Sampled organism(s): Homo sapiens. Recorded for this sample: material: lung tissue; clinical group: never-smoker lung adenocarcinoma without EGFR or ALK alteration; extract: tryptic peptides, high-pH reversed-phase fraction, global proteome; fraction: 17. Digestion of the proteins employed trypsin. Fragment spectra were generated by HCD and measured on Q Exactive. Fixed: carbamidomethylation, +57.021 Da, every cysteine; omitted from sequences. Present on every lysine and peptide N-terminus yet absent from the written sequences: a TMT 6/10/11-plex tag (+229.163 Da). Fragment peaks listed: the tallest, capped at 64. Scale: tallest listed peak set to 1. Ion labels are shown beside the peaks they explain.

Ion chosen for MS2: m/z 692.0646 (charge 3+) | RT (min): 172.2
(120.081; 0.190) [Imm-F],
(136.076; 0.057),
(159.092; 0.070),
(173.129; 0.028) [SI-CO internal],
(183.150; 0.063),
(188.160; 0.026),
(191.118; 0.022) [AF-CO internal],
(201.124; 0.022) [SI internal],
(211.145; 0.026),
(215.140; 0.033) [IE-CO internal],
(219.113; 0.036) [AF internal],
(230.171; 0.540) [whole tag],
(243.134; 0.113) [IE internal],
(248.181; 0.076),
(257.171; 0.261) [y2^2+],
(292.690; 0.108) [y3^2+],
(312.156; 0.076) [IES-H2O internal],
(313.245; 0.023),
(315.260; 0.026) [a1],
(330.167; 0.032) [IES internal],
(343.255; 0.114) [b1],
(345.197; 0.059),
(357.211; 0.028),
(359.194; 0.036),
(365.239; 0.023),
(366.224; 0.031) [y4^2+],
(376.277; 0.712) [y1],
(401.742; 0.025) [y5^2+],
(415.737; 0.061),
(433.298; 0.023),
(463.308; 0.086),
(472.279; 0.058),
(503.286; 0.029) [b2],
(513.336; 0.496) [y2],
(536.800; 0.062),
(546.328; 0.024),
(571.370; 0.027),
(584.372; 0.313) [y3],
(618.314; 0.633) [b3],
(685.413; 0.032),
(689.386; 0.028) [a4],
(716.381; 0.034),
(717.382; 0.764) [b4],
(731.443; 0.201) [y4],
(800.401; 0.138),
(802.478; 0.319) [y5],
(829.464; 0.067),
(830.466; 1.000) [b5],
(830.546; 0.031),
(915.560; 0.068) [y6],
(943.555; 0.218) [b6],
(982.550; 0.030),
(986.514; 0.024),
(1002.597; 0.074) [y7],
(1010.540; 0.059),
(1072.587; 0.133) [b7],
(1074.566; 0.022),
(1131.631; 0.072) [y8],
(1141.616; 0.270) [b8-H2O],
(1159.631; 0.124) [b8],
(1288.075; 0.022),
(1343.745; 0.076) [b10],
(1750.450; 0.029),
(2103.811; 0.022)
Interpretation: LCDVLIESIAFAHK
Confidence: near certain, 99%
Elemental formula: C89[13C]8H158N20[15N]2O25S
Precursor mass error: +1.0 ppm
Explained intensity: 84%
Backbone bonds with an ion: 13 of 13
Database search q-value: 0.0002
From protein: Terminal uridylyltransferase 7 (TUT7, Q5VYS8)
Location: 248-261
Organism: Homo sapiens
Measured neutral mass: 2073.172 Da